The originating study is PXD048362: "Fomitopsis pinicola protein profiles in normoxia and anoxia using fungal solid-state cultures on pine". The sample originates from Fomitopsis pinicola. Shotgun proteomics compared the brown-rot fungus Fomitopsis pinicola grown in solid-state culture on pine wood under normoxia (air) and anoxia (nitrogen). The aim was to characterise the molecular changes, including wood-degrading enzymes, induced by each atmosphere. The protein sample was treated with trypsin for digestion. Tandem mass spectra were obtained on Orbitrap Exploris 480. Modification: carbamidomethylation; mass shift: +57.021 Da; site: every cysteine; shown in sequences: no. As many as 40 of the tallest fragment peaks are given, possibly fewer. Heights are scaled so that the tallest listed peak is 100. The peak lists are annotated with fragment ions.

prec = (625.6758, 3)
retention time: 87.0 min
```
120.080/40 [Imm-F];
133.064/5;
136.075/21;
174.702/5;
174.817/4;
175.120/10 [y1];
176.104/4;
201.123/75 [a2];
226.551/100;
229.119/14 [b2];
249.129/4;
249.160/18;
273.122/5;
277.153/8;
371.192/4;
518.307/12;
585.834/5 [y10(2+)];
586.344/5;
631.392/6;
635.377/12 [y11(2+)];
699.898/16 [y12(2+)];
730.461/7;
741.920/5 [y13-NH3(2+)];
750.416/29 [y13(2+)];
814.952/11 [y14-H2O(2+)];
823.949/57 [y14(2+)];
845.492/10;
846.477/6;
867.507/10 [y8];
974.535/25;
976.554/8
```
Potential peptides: {"DIFTEVFRPVPTNLAR": "90%"}
Modified residues: none
Chemical formula: C86H135N23O24
Monoisotopic mass: 1874.0050 Da
Error: +0.3 ppm
Intensity explained: 52%
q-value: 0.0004
Protein match: Phospholipase (FOMPIDRAFT_1053909, S8DX76)
Protein positions: 769-784
Residues whose order the peaks leave open: D1-I2, F7-R8, P9-A15
Likely also present: YLEDVLPFVR (2+), giving 277.15 is b2, 518.31 is y4, 631.39 is y5, 730.46 is y6, 845.49 is y7, 974.54 is y8